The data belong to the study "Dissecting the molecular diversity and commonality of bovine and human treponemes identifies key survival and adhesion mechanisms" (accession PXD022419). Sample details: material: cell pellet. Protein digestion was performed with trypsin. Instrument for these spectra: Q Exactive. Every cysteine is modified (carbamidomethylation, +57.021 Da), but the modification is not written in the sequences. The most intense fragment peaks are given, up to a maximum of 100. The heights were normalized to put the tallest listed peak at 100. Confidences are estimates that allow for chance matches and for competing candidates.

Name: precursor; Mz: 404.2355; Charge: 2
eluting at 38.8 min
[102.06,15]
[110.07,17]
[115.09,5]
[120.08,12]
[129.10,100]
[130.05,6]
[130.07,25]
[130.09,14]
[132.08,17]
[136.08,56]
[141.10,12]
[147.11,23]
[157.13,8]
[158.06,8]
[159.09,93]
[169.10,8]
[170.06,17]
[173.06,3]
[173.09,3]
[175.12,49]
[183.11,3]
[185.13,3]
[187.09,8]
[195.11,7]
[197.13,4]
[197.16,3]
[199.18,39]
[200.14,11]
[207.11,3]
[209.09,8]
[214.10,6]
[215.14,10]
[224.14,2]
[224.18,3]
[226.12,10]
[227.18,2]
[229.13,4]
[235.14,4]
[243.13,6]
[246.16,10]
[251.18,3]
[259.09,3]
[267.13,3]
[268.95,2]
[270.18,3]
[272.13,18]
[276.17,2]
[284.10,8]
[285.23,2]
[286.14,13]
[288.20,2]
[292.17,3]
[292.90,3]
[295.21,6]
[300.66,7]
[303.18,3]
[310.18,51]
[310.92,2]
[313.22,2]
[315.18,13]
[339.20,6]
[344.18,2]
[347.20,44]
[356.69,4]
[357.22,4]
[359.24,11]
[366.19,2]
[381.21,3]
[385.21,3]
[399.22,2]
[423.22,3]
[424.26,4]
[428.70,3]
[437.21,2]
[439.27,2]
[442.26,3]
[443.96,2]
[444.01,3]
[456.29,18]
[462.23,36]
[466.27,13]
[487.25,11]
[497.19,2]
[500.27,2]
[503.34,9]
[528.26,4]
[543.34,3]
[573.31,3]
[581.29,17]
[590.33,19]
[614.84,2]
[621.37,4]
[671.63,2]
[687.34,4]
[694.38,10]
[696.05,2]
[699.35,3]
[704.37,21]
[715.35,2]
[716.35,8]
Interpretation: LLDGVYK
Assignment confidence: 0.99
Mods: none; Formula: C38H62N8O11; Calculated monoisotopic mass: 806.4538 Da; Precursor mass error: +3.3 ppm; Cleavages seen: 6 of 6; Measured neutral mass: 806.456 Da
Assigned peaks: y1 (147.11) | y2 (310.18) | y4 (466.27) | y5 (581.29) | y6 (694.38) | b2 (227.18) | b4 (399.22) | y1-18 (129.10) | y1-17 (130.09) | y2-18 (292.17) | b4-18 (381.21) | a2 (199.18) | DGV internal (272.13) | LDG internal (286.14) | LDGV internal (385.21) | immonium Y (136.08)